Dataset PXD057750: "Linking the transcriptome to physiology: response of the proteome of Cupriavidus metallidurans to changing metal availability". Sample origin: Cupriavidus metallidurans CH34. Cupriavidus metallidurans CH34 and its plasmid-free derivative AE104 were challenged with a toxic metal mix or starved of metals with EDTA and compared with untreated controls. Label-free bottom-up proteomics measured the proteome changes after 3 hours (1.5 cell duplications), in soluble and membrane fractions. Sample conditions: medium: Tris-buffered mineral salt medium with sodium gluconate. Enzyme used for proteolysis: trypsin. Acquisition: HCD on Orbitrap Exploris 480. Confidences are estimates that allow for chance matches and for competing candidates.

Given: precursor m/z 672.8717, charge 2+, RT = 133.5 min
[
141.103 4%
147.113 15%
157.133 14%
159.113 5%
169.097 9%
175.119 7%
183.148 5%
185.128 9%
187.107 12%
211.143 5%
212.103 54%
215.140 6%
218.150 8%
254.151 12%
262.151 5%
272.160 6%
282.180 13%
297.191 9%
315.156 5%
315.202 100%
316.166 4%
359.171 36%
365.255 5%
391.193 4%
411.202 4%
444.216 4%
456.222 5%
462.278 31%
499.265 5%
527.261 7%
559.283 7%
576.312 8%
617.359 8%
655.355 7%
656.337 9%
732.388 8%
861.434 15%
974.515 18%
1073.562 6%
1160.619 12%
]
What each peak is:
  175.119 y1
  262.151 y2
  391.193 y3
  617.359 y5
  732.388 y6
  861.434 y7
  974.515 y8
  1160.619 y10
  185.128 b2
  272.160 b3
  254.151 b3-H2O
  157.133 a2
Peptide call: ALSVIEDILESR, near certain, 99%
Mods: none
Formula: C58H101N15O21
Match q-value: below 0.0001
From protein: Flagellar motor switch protein FliG (fliG, Q1LCK5)
Protein positions: 96-107
Species: Cupriavidus metallidurans
Residues whose order the peaks leave open: A1-L2